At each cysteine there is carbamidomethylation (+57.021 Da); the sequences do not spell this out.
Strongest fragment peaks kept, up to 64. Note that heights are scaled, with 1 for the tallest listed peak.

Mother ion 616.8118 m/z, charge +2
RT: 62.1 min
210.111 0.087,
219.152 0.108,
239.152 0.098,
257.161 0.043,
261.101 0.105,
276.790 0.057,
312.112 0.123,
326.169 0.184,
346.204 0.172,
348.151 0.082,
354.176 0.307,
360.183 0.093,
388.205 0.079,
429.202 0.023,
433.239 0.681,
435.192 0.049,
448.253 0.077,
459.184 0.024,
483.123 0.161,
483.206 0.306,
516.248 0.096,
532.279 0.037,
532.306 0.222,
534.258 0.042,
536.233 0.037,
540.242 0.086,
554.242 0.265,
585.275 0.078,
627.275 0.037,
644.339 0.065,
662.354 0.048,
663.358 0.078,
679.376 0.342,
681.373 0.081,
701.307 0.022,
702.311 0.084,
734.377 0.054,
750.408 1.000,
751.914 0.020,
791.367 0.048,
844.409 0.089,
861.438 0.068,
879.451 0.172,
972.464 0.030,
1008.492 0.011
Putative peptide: (pyro)-QLEEAFVSAQK - 0.99
PTMs: cyclisation to pyroglutamate on the N-terminus
Mass error: +0.5 ppm
Intensity explained: 61%
Source protein: Tryptophan synthase beta chain (trpB, Q8X7B6)
Species: Escherichia coli
Peak annotations: 750.41 -> y7, 433.24 -> y4, 679.38 -> y6, 483.21 -> b4, 554.24 -> b5, 532.31 -> y5, 326.17 -> a3, 879.45 -> y8, 346.20 -> y3, 348.15 -> internal-EAF, 861.44 -> y8-H2O, 662.35 -> y6-NH3, 257.16 -> y2-H2O, 536.23 -> b5-H2O, 701.31 -> b6, 1008.49 -> y9

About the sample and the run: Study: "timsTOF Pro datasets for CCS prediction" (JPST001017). The sample originates from Escherichia coli. Recorded for this sample: run type: fraction series; extract: tryptic digest, SCX StageTip fractionation; fraction: SCX fraction 1. Peptides were generated by digestion with trypsin. Mass spectrometer used: timsTOF Pro.